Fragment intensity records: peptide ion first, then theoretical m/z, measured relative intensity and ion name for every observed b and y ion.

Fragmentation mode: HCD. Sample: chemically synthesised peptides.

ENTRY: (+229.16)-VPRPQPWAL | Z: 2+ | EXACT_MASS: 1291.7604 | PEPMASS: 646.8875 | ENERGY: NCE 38
| Mass | Abund | assignment |
| --- | --- | --- |
| 964.536 | 100 | y8 |
| 329.239 | 77 | b1 |
| 545.822 | 39 | b7 2+ |
| 581.340 | 38 | b8 2+ |
| 486.271 | 26 | y4 |
| 404.256 | 21 | b5 2+ |
| 452.782 | 20 | b6 2+ |
| 340.226 | 15 | b4 2+ |
| 203.139 | 11 | y2 |
| 807.504 | 11 | b5 |
| 132.102 | 10 | y1 |
| 711.382 | 10 | y6 |
| 582.393 | 7 | b3 |
| 389.218 | 4 | y3 |
| 1090.636 | 4 | b7 |

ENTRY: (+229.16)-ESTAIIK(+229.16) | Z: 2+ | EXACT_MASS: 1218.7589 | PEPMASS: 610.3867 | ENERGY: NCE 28
| Mass | Abund | assignment |
| --- | --- | --- |
| 376.276 | 100 | y1 |
| 359.213 | 95 | b1 |
| 489.360 | 72 | y2 |
| 731.414 | 64 | b5 |
| 861.561 | 62 | y6 |
| 618.330 | 60 | b4 |
| 844.498 | 47 | b6 |
| 602.444 | 42 | y3 |
| 673.481 | 40 | y4 |
| 547.292 | 38 | b3 |
| 446.245 | 31 | b2 |
| 774.529 | 21 | y5 |

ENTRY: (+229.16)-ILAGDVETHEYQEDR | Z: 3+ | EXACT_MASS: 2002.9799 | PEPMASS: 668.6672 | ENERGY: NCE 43
| Mass | Abund | assignment |
| --- | --- | --- |
| 699.424 | 100 | b5 |
| 175.119 | 79 | y1 |
| 343.254 | 65 | b1 |
| 456.338 | 45 | b2 |
| 290.146 | 35 | y2 |
| 710.310 | 31 | y5 |
| 839.353 | 26 | y6 |
| 527.375 | 22 | b3 |
| 584.397 | 14 | b4 |
| 798.492 | 14 | b6 |
| 927.535 | 13 | b7 |
| 488.710 | 9 | y7 2+ |
| 547.247 | 9 | y4 |
| 976.412 | 8 | y7 |
| 419.188 | 7 | y3 |
| 1028.583 | 5 | b8 |
| 1077.460 | 4 | y8 |
| 647.846 | 2 | b10 2+ |
| 1206.502 | 2 | y9 |
| 274.127 | 1 | y4 2+ |
| 583.324 | 1 | b9 2+ |

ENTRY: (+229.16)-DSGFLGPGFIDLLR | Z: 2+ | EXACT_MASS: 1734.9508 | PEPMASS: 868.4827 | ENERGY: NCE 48
| Mass | Abund | assignment |
| --- | --- | --- |
| 175.119 | 100 | y1 |
| 401.287 | 79 | y3 |
| 636.319 | 56 | b4 |
| 345.197 | 49 | b1 |
| 489.251 | 48 | b3 |
| 806.425 | 30 | b6 |
| 749.403 | 22 | b5 |
| 432.229 | 21 | b2 |
| 288.203 | 13 | y2 |
| 960.499 | 10 | b8 |
| 516.314 | 6 | y4 |
| 987.562 | 6 | y9 |
| 930.541 | 4 | y8 |
| 1391.768 | 4 | y13 |
| 1100.646 | 3 | y10 |
| 629.398 | 2 | y5 |
| 776.466 | 2 | y6 |
| 833.488 | 2 | y7 |
| 1107.567 | 2 | b9 |
| 903.477 | 1 | b7 |
| 1247.715 | 1 | y11 |
| 1304.736 | 1 | y12 |

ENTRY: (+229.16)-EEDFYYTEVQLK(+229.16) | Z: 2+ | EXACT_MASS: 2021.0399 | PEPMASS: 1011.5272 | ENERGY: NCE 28
| Mass | Abund | assignment |
| --- | --- | --- |
| 603.282 | 100 | b3 |
| 376.276 | 52 | y1 |
| 1419.772 | 41 | y9 |
| 617.418 | 38 | y3 |
| 913.414 | 36 | b5 |
| 489.360 | 35 | y2 |
| 946.577 | 28 | y6 |
| 1109.640 | 27 | y7 |
| 716.487 | 26 | y4 |
| 750.351 | 26 | b4 |
| 1306.568 | 25 | b8 |
| 488.255 | 22 | b2 |
| 1076.477 | 22 | b6 |
| 359.213 | 20 | b1 |
| 1405.636 | 19 | b9 |
| 1272.704 | 14 | y8 |
| 1533.695 | 14 | b10 |
| 845.529 | 13 | y5 |
| 1177.525 | 10 | b7 |
| 1646.779 | 10 | b11 |
| 1534.799 | 9 | y10 |
| 1663.842 | 6 | y11 |

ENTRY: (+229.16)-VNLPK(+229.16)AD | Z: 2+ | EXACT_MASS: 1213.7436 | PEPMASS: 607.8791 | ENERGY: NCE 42
| Mass | Abund | assignment |
| --- | --- | --- |
| 659.393 | 100 | y4 |
| 443.282 | 91 | b2 |
| 556.366 | 49 | b3 |
| 329.239 | 43 | b1 |
| 886.520 | 17 | y6 |
| 505.842 | 14 | b5 2+ |
| 772.477 | 14 | y5 |
| 562.340 | 8 | y3 |
| 541.360 | 7 | b6 2+ |
| 653.418 | 3 | b4 |

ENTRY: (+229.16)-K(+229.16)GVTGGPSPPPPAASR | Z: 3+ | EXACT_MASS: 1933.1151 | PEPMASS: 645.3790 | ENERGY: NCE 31
| Mass | Abund | assignment |
| --- | --- | --- |
| 571.850 | 100 | b8 2+ |
| 396.722 | 51 | y8 2+ |
| 792.436 | 48 | y8 |
| 645.844 | 35 | y14 2+ |
| 695.383 | 35 | y7 |
| 479.808 | 34 | b6 2+ |
| 1142.693 | 22 | b8 |
| 598.331 | 18 | y6 |
| 958.609 | 14 | b6 |
| 372.263 | 12 | b3 2+ |
| 422.786 | 12 | b4 2+ |
| 451.297 | 11 | b5 2+ |
| 976.521 | 11 | y10 |
| 348.195 | 10 | y7 2+ |
| 879.468 | 9 | y9 |
| 1090.564 | 8 | y12 |
| 1191.612 | 8 | y13 |
| 175.119 | 7 | y1 |
| 299.669 | 6 | y6 2+ |
| 528.334 | 6 | b7 2+ |
| 620.377 | 6 | b9 2+ |
| 880.509 | 6 | b15 2+ |
| 1033.542 | 5 | y11 |
| 488.764 | 4 | y10 2+ |
| 501.278 | 4 | y5 |
| 668.903 | 3 | b10 2+ |
| 743.518 | 3 | b3 |
| 801.474 | 3 | b13 2+ |
| 836.993 | 3 | b14 2+ |
| 844.566 | 3 | b4 |
| 901.587 | 3 | b5 |
| 294.218 | 2 | b1 2+ |
| 322.728 | 2 | b2 2+ |
| 587.428 | 2 | b1 |
| 1347.702 | 2 | y15 |

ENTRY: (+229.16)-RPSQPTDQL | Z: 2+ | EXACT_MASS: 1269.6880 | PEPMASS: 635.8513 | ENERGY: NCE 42
| Mass | Abund | assignment |
| --- | --- | --- |
| 506.275 | 100 | b7 2+ |
| 349.711 | 13 | b4 2+ |
| 386.271 | 13 | b1 |
| 698.415 | 12 | b4 |
| 1011.542 | 12 | b7 |
| 398.237 | 9 | b5 2+ |
| 448.761 | 8 | b6 2+ |
| 573.288 | 6 | y5 |
| 132.102 | 4 | y1 |
| 570.304 | 4 | b8 2+ |
| 570.356 | 4 | b3 |
| 260.160 | 2 | y2 |
| 885.431 | 1 | y8 |
| 896.515 | 1 | b6 |

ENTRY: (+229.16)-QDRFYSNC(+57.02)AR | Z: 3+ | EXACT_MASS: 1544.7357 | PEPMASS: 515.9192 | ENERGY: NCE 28
| Mass | Abund | assignment |
| --- | --- | --- |
| 473.256 | 100 | b2 |
| 537.251 | 98 | y8 2+ |
| 175.119 | 71 | y1 |
| 607.262 | 68 | y5 |
| 315.182 | 60 | b3 2+ |
| 686.319 | 44 | b9 2+ |
| 570.785 | 41 | b7 2+ |
| 650.801 | 32 | b8 2+ |
| 120.081 | 27 | imm. F |
| 520.230 | 27 | y4 |
| 770.325 | 25 | y6 |
| 470.248 | 19 | b5 2+ |
| 406.187 | 16 | y3 |
| 513.764 | 16 | b6 2+ |
| 358.229 | 12 | b1 |
| 304.134 | 7 | y5 2+ |
| 246.156 | 6 | y2 |

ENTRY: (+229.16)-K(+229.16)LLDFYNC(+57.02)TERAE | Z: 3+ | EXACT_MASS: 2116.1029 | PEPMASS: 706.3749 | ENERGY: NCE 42
| Mass | Abund | assignment |
| --- | --- | --- |
| 464.815 | 100 | b4 2+ |
| 294.218 | 31 | b1 2+ |
| 350.760 | 23 | b2 2+ |
| 538.349 | 19 | b5 2+ |
| 375.199 | 17 | y3 |
| 407.302 | 12 | b3 2+ |
| 1189.494 | 12 | y9 |
| 587.428 | 8 | b1 |
| 619.881 | 8 | b6 2+ |
| 676.903 | 7 | b7 2+ |
| 148.060 | 6 | y1 |
| 879.362 | 6 | y7 |
| 605.289 | 5 | y5 |
| 765.320 | 5 | y6 |
| 928.623 | 5 | b4 |
| 219.098 | 4 | y2 |
| 504.241 | 4 | y4 |
| 1042.426 | 4 | y8 |
| 1304.521 | 3 | y10 |
| 700.512 | 2 | b2 |
| 756.918 | 1 | b8 2+ |
| 871.963 | 1 | b10 2+ |
| 1075.692 | 1 | b5 |
| 1417.605 | 1 | y11 |